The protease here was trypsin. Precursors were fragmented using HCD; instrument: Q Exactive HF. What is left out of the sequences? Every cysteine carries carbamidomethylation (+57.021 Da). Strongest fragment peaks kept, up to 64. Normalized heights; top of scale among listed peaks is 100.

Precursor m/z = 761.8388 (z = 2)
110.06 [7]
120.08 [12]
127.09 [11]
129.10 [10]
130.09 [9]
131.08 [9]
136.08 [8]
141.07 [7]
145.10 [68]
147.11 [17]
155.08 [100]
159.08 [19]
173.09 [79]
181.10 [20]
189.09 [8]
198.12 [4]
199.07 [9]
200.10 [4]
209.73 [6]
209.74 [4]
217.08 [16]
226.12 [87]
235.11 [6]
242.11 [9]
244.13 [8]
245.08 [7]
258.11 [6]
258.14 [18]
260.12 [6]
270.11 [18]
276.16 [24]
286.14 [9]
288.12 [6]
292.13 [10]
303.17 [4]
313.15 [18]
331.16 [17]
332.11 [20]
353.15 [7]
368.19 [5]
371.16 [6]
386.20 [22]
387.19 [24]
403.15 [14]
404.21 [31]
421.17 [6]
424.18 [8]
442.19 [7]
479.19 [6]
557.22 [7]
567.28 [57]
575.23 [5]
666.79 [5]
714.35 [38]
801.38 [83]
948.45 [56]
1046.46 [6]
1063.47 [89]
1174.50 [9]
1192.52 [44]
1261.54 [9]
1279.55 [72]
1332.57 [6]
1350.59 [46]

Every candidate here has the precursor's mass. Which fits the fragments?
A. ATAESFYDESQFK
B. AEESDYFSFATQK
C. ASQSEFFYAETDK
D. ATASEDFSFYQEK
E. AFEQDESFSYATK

Choose D, ATASEDFSFYQEK.

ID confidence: confident
Explained peaks:
- y1, 147.11
- y2, 276.16
- y3, 404.21
- y4, 567.28
- y5, 714.35
- y6, 801.38
- y7, 948.45
- y8, 1063.47
- y9, 1192.52
- y10, 1279.55
- y11, 1350.59
- b2, 173.09
- b3, 244.13
- b4, 331.16
- b6, 575.23
- y1-18, 129.10
- y1-17, 130.09
- y2-18, 258.14
- y3-18, 386.20
- y3-17, 387.19
- y8-17, 1046.46
- y9-18, 1174.50
- y10-18, 1261.54
- y11-18, 1332.57
- y11-18^2+, 666.79
- b2-18, 155.08
- b3-18, 226.12
- b4-18, 313.15
- b5-18, 442.19
- b6-18, 557.22
- a2, 145.10
- a4, 303.17
- AS-28 internal, 131.08
- AS-18 internal, 141.07
- AS internal, 159.08
- SE-28 internal, 189.09
- SE-18 internal, 199.07
- SE internal, 217.08
- FS internal, 235.11
- TAS-18 internal, 242.11
- ED internal, 245.08
- QE internal, 258.11
- TAS internal, 260.12
- ASE-18 internal, 270.11
- ASE internal, 288.12
- YQ internal, 292.13
- SED internal, 332.11
- ASED internal, 403.15
- YQE internal, 421.17
- immonium F, 120.08
- immonium Y, 136.08